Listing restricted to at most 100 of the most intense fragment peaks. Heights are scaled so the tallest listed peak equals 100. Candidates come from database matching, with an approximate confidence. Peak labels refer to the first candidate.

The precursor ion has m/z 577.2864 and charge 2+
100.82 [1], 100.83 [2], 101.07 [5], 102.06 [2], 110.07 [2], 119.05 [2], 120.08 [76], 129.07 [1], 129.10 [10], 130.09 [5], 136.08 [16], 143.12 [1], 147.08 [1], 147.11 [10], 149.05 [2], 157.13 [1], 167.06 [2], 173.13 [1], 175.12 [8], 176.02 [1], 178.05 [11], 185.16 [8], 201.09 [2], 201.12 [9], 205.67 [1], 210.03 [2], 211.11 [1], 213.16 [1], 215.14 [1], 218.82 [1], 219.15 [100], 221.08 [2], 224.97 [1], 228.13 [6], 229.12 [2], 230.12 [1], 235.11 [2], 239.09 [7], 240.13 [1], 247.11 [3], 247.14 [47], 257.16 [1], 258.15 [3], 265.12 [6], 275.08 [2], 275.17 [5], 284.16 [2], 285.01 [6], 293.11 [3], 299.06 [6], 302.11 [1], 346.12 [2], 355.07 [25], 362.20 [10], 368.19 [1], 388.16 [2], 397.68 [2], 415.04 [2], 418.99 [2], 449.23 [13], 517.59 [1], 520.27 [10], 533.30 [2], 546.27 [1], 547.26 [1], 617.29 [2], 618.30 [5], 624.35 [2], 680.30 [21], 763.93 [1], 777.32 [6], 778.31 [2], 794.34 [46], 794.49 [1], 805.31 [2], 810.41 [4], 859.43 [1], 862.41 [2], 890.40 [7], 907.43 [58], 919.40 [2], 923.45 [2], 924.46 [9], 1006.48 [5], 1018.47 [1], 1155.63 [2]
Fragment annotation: immonium Q (101.07) | immonium F (120.08) | y1-H2O (129.10) | y1-NH3 (130.09) | y1 (147.11) | internal VI-CO (185.16) | internal VI (213.16) | a2 (219.15) | internal IN (228.13) | b2 (247.14) | y2-H2O (257.16) | y2-NH3 (258.15) | internal NC[+57.0215] (275.08) | y2 (275.17) | internal NC[+57.0215]A (346.12) | y3 (362.20) | internal INC[+57.0215] (388.16) | y7^2 (397.68) | y4 (449.23) | y5 (520.27) | y6 (680.30) | y7-NH3 (777.32) | y7 (794.34) | y8-NH3 (890.40) | y8 (907.43)
Assignment: FVINC[+57.0215]ASSQK
How sure: very high, 99%
Formula: C49H80N14O16S
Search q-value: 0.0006
Protein's organism: Dictyostelium discoideum

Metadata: Species in the dataset: Dictyostelium discoideum and Salmonella enterica subsp. enterica serovar Typhimurium str. 14028S. Experimental condition: fraction: gel slice 1. enzyme=trypsin. Setup: Q Exactive, HCD.